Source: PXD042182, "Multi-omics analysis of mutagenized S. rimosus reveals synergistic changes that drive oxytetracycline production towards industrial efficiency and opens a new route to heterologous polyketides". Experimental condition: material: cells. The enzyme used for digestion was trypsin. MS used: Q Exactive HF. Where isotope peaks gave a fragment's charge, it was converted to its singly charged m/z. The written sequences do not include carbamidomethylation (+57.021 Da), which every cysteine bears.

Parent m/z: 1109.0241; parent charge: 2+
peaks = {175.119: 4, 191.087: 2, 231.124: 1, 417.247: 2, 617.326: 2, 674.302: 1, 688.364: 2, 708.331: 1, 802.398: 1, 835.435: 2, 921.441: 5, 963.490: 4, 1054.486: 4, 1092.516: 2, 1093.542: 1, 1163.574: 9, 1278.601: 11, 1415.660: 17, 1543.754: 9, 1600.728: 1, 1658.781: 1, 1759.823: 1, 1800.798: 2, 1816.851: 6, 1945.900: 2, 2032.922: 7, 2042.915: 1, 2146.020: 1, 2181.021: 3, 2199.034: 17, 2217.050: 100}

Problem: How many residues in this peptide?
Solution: 20 residues in total.

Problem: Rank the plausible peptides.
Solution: ALSEGTDKHDAEQFAAELER
Match probability: 99%
Close rivals: none close

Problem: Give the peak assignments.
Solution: {"175.119": "y1", "417.247": "y3", "617.326": "y5", "674.302": "b7", "688.364": "y6", "708.331": "y12++", "802.398": "b8", "835.435": "y7", "921.441": "b9-H2O", "963.490": "y8", "1054.486": "b10", "1163.574": "y10", "1278.601": "y11", "1415.660": "y12", "1543.754": "y13", "1600.728": "b15", "1658.781": "y14", "1759.823": "y15", "1800.798": "b17", "1816.851": "y16", "1945.900": "y17", "2032.922": "y18", "2042.915": "b19", "2146.020": "y19", "2217.050": "parent"}